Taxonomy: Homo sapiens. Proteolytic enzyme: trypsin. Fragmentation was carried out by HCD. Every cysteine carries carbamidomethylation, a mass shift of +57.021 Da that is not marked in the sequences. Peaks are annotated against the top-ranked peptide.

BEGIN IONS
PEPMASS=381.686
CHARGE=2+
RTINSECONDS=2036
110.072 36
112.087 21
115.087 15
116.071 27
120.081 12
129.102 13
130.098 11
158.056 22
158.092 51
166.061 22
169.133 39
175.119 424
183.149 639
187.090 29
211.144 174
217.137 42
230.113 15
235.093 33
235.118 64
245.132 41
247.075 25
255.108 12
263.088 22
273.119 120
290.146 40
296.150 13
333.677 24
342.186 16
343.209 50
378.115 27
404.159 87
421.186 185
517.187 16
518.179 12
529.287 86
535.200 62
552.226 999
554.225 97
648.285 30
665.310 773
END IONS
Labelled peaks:
y1: 175.119
y2: 290.146
y3: 421.186
y4: 552.226
y5: 665.310
b2: 211.144
b3: 342.186
y1-NH3: 158.092
y2-NH3: 273.119
y3-NH3: 404.159
y4-NH3: 535.200
y5-NH3: 648.285
a2: 183.149
LM-CO internal: 217.137
MM-CO internal: 235.093
LM internal: 245.132
MD internal: 247.075
MM internal: 263.088
MMD internal: 378.115
imm R-NH3: 112.087
Match: PLMMDR
Est. probability: 0.99
Mods: none; Monoisotopic mass: 761.3564 Da; Intensity explained: 86%; Cleavages seen: 5 of 5; Source protein: Ras association domain-containing protein 6 (RASSF6, Q6ZTQ3); Location: 198-203; Neutral mass: 761.357 Da